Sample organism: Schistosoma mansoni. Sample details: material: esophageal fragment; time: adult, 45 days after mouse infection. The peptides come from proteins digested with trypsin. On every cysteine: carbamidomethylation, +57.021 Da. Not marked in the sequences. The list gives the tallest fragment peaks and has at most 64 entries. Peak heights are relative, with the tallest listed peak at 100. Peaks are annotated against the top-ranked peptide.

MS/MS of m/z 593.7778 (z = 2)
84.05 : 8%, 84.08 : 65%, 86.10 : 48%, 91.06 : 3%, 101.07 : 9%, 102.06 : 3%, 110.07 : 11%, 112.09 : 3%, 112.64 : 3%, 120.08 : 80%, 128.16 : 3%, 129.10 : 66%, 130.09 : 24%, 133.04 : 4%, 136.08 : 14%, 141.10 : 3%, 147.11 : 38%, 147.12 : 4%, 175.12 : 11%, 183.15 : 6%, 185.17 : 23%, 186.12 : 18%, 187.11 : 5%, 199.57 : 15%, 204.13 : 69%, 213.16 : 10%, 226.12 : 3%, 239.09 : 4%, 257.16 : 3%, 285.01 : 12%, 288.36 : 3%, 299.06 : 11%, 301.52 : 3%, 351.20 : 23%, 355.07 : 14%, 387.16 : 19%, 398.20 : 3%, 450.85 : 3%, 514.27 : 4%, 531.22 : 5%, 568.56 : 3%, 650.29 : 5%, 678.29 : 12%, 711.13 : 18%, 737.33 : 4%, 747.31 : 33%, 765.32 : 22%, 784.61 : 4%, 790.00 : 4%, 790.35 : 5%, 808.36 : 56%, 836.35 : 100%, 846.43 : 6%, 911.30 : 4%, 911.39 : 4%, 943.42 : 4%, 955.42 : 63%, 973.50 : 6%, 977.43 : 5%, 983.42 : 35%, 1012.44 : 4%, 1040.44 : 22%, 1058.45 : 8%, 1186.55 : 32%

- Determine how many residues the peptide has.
  Residue count: 11.

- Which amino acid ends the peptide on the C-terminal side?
  K (lysine).

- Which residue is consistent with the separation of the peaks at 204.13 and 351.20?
  The distance between the peaks is 147.07, which fits the residue mass of phenylalanine (F), 147.07.

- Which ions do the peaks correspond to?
  y1 = 147.11; y2 = 204.13; y3 = 351.20; b3 = 387.16; b5 = 531.22; b6 = 678.29; b7 = 765.32; b8 = 836.35; b9 = 983.42; b10 = 1040.44; y1-H2O = 129.10; y1-NH3 = 130.09; y2-H2O = 186.12; y2-NH3 = 187.11; y10-H2O = 1012.44; b7-H2O = 747.31; a6 = 650.29; a7 = 737.33; a8 = 808.36; a9 = 955.42; p = 1186.55; immonium K-NH3 = 84.08; immonium R-NH3 = 112.09; immonium F = 120.08

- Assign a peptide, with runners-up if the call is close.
  RDDGSFSAFGK - very strong

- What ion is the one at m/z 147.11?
  m/z 147.11, ion y1, the last residue (K), charge 1+.

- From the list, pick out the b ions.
  b3, b5, b6, b7, b8, b9 and b10.